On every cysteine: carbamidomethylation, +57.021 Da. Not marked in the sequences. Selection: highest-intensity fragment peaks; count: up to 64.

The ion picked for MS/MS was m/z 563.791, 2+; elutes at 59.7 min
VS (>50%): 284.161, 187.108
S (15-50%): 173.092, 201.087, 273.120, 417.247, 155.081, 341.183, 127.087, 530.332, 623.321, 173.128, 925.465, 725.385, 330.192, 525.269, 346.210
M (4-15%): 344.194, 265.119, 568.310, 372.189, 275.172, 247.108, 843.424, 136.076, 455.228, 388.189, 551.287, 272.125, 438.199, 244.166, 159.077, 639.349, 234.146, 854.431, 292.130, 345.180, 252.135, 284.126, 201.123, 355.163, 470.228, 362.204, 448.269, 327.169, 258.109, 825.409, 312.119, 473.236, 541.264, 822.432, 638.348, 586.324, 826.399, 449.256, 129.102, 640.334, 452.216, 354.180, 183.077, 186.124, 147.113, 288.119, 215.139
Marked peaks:
187.108: y2
284.161: y3
341.183: y4
470.228: y5
541.264: y6
159.077: b2
273.120: b3
372.189: b4
473.236: b5
586.324: b6
843.424: b9
452.216: y5-H2O
354.180: b4-H2O
355.163: b4-NH3
455.228: b5-H2O
568.310: b6-H2O
639.349: b7-H2O
640.334: b7-NH3
825.409: b9-H2O
826.399: b9-NH3
344.194: a4
252.135: GPP internal
258.109: AEG internal
284.126: EGP internal
Candidate peptides: {"TGNVTLAEGPPA": 0.99}
Backbone bonds with an ion: 9 of 11 | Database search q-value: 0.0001 | Protein match: Serine protease, putative (MT0133, L7N4F0) | Protein positions: 344-355 | Taxon: Mycobacterium tuberculosis | Neutral mass: 1125.567 Da | Order taken from the database: T1-G2, P11-A12
Probably co-isolated: AEAESLYQSK [z=2] - y1 147.113, b2 201.087, y2 234.146, b3 272.125, y3 362.204, y4 525.269, y5 638.348, y6 725.385, y7 854.431, y8 925.465

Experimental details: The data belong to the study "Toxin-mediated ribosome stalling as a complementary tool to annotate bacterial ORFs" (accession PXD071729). The biological source of the sample is Mycobacterium tuberculosis H37Rv. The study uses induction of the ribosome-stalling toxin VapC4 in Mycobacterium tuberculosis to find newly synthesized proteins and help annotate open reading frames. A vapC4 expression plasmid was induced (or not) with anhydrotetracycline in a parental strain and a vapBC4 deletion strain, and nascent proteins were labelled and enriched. Digestion: trypsin. Which instrument? Orbitrap Eclipse.